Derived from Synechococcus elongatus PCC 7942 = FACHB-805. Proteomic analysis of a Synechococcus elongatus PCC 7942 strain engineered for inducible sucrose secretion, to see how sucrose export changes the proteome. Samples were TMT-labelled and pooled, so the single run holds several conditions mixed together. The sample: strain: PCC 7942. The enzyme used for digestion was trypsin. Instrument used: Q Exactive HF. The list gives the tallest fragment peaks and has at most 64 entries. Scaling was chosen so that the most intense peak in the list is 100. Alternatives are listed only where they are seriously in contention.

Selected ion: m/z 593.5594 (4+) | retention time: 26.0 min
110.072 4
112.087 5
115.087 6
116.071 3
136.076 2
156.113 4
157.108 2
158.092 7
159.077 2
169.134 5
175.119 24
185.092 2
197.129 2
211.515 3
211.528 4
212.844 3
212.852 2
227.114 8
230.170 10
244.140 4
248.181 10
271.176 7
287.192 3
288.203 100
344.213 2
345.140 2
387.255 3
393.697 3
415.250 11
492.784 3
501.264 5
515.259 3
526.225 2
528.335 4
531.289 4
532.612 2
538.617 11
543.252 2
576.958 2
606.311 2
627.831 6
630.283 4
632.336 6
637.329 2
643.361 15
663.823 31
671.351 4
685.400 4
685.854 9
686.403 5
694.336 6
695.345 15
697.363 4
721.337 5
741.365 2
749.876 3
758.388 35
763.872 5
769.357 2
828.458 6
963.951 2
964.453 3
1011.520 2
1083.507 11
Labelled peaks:
- 112.087: immonium R-NH3
- 157.108: y1-H2O+
- 158.092: y1-NH3+
- 159.077: int(TG)
- 169.134: int(PV-CO)
- 175.119: y1+
- 185.092: int(PS)
- 197.129: int(PV)
- 230.170: cleaved tag
- 244.140: int(SR)
- 271.176: y2-NH3+
- 287.192: b1+
- 288.203: y2+
- 345.140: int(TGAD)
- 387.255: a2+
- 415.250: b2+
- 492.784: y9++
- 501.264: b7++
- 515.259: b12+++
- 528.335: b3+
- 531.289: y5+
- 538.617: y15+++
- 543.252: int(PSSDR)
- 576.958: y16+++
- 632.336: y6+
- 637.329: y12++
- 643.361: b4+
- 685.854: y13++
- 694.336: b11++
- 695.345: b18+++
- 741.365: b5-NH3+
- 758.388: b5+
- 763.872: b12-NH3++
- 828.458: y8+
Candidate: [+229.1629]-GQLDDSRPSSDRPVTGADLR - secure, 99%
PTMs: a TMT 6/10/11-plex tag on the N-terminus
Chemical formula: C94[13C]4H164N31[15N]O36
Calculated mass: 2370.2091 Da
Mass error: -0.2 ppm
Explained intensity: 69%
Backbone bonds with an ion: 13 of 19
Observed mass: 2370.208 Da